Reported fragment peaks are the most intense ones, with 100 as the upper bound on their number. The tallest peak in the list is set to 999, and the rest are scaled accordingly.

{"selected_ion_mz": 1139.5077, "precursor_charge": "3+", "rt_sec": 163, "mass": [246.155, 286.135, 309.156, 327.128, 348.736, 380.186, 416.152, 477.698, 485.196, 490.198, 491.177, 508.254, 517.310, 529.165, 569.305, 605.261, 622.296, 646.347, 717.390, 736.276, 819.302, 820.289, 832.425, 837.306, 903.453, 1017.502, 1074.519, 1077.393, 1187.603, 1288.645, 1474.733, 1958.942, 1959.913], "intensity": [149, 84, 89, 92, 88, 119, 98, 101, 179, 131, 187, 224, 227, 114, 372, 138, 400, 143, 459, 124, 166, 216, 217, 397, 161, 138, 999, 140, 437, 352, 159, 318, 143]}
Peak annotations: 246.155 is y2+ | 517.310 is y5+ | 646.347 is y6+ | 717.390 is y7+ | 832.425 is y8+ | 903.453 is y9+ | 1017.502 is y10+ | 1074.519 is y11+ | 1187.603 is y12+ | 1288.645 is y13+ | 1474.733 is y14+ | 1958.942 is y19+ | 327.128 is b3+ | 490.198 is b4+ | 736.276 is b6+ | 837.306 is b7+ | 819.302 is b7-H2O+ | 820.289 is b7-NH3+ | 309.156 is int(PPN) | 416.152 is int(NDW) | 485.196 is int(PSAND) | 491.177 is int(PDYD) | 508.254 is int(PPNAQ) | 622.296 is int(PPNAQN) | 1959.913 is y19+ isotope
Sequences that fit:
* NPDYDMTPPNAQNPSANDWTLGNADAEGTLAR	very strong, 99%
Formula: C143H214N42O54S
Precursor mass error: +0.0 ppm
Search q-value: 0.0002
Order taken from the database: N1-D3, D5-M6, P8-N13, P14-D18, G28-L30, A31-R32

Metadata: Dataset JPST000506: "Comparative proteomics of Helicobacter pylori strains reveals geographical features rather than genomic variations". Peptides were generated by digestion with trypsin.